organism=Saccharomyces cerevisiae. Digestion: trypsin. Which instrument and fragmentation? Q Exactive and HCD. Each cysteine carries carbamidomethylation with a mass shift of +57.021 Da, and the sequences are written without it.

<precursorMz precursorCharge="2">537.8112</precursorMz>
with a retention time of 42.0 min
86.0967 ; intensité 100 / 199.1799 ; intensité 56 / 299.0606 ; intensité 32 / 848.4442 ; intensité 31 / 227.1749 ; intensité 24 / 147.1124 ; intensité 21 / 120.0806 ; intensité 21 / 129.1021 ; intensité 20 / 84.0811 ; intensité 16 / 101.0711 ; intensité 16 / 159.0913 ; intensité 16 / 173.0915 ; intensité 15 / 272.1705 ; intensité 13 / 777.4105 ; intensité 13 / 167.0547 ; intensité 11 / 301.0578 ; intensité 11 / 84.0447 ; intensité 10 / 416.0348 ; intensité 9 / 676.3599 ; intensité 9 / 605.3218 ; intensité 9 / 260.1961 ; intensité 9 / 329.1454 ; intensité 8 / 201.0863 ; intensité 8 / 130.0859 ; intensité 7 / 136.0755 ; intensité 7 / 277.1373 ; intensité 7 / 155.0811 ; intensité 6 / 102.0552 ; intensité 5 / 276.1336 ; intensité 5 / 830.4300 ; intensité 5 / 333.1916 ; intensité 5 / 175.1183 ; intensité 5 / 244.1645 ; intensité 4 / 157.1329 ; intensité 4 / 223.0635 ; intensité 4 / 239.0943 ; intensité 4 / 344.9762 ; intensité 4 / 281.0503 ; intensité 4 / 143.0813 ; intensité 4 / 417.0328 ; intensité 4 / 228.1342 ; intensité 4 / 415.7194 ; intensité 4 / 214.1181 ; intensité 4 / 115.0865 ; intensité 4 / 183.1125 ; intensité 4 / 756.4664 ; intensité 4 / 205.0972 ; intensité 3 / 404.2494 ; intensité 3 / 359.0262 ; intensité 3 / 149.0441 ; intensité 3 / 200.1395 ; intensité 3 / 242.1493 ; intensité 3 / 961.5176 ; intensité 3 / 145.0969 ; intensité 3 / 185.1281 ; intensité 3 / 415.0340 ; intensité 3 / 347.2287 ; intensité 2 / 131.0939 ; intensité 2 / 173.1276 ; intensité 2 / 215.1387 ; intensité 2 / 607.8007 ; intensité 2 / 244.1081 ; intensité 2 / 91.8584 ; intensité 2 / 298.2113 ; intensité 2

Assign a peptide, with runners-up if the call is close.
{"LLATASNGSLK": "99%"}

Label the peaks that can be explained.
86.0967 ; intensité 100 L/I immonium / 199.1799 ; intensité 56 a2 / 299.0606 ; intensité 32 none / 848.4442 ; intensité 31 y9 / 227.1749 ; intensité 24 b2 / 147.1124 ; intensité 21 y1 / 120.0806 ; intensité 21 none / 129.1021 ; intensité 20 y1-H2O / 84.0811 ; intensité 16 K-NH3 immonium / 101.0711 ; intensité 16 none / 159.0913 ; intensité 16 none / 173.0915 ; intensité 15 internal-AT / 272.1705 ; intensité 13 none / 777.4105 ; intensité 13 y8 / 167.0547 ; intensité 11 none / 301.0578 ; intensité 11 none / 84.0447 ; intensité 10 none / 416.0348 ; intensité 9 none / 676.3599 ; intensité 9 y7 / 605.3218 ; intensité 9 y6 / 260.1961 ; intensité 9 y2 / 329.1454 ; intensité 8 none / 201.0863 ; intensité 8 none / 130.0859 ; intensité 7 y1-NH3 / 136.0755 ; intensité 7 none / 277.1373 ; intensité 7 none / 155.0811 ; intensité 6 internal-AT-H2O / 102.0552 ; intensité 5 none / 276.1336 ; intensité 5 none / 830.4300 ; intensité 5 y9-H2O / 333.1916 ; intensité 5 none / 175.1183 ; intensité 5 none / 244.1645 ; intensité 4 none / 157.1329 ; intensité 4 internal-LA-CO / 223.0635 ; intensité 4 none / 239.0943 ; intensité 4 none / 344.9762 ; intensité 4 none / 281.0503 ; intensité 4 none / 143.0813 ; intensité 4 none / 417.0328 ; intensité 4 none / 228.1342 ; intensité 4 none / 415.7194 ; intensité 4 y9-H2O++ / 214.1181 ; intensité 4 none / 115.0865 ; intensité 4 none / 183.1125 ; intensité 4 none / 756.4664 ; intensité 4 none / 205.0972 ; intensité 3 none / 404.2494 ; intensité 3 y4 / 359.0262 ; intensité 3 none / 149.0441 ; intensité 3 none / 200.1395 ; intensité 3 none / 242.1493 ; intensité 3 none / 961.5176 ; intensité 3 none / 145.0969 ; intensité 3 internal-AT-CO / 185.1281 ; intensité 3 internal-LA / 415.0340 ; intensité 3 none / 347.2287 ; intensité 2 y3 / 131.0939 ; intensité 2 none / 173.1276 ; intensité 2 none / 215.1387 ; intensité 2 none / 607.8007 ; intensité 2 none / 244.1081 ; intensité 2 none / 91.8584 ; intensité 2 none / 298.2113 ; intensité 2 b3

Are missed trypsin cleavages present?
None present.

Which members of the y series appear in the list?
y1, y2, y3, y4, y6, y7, y8 and y9.

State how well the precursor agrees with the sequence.
Theoretical m/z = 537.8113, thus error = -0.2 ppm.